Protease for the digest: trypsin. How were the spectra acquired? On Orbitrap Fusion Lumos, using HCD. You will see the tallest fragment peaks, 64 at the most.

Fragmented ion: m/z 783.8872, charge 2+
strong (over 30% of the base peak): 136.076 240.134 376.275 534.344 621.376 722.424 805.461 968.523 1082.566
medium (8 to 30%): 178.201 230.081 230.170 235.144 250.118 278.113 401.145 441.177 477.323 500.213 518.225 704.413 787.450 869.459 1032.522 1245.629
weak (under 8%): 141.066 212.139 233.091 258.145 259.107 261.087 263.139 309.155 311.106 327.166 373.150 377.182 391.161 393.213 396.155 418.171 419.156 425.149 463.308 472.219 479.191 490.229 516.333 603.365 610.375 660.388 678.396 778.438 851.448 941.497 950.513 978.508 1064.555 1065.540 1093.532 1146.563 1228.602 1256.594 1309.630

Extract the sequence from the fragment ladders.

The neutral mass is 1565.760 Da for the 2+ precursor at m/z 783.8872.

y series, reading in from the C-terminus, initial value water plus a proton (19.018):
y1 376.275: +357.257 = K(+229.16)
y2 477.323: +101.048 = T
y3 534.344: +57.021 = G
y4 621.376: +87.032 = S
y5 722.424: +101.048 = T
y6 869.459: +147.035 = M(+15.99)
y7 1032.522: +163.063 = Y
y8 1146.563: +114.041 = N
y9 1309.630: +163.067 = Y
Between the last y ion and the whole peptide (MH+): 257.14 = possibly R + T

Reading, N- to C-terminus: [gap 257.14]YNYM[Oxidation]TSGTK[TMT6plex] (unresolved stretches are given as masses).

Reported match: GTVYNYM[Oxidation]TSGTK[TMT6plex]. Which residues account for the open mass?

The gap of 257.14 is GTV, calculated 257.138.
Total: 1565.760 Da calculated, 1565.760 Da from the precursor.

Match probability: 0.99
Peak assignments: 136.076 immonium Y | 141.066 b2-H2O | 230.170 tag ion | 235.144 internal VY-CO | 240.134 b3-H2O | 250.118 internal YN-CO | 258.145 b3 | 263.139 internal VY | 278.113 internal YN | 311.106 internal YM[Oxidation] | 376.275 y1 | 377.182 internal VYN | 425.149 internal NYM[Oxidation] | 441.177 internal YNY | 477.323 y2 | 516.333 y3-H2O | 518.225 b5-NH3 | 534.344 y3 | 603.365 y4-H2O | 621.376 y4 | 704.413 y5-H2O | 722.424 y5 | 805.461 y6-CH4SO | 851.448 y6-H2O | 869.459 y6 | 968.523 y7-CH4SO | 1032.522 y7 | 1082.566 y8-CH4SO | 1146.563 y8 | 1245.629 y9-CH4SO | 1309.630 y9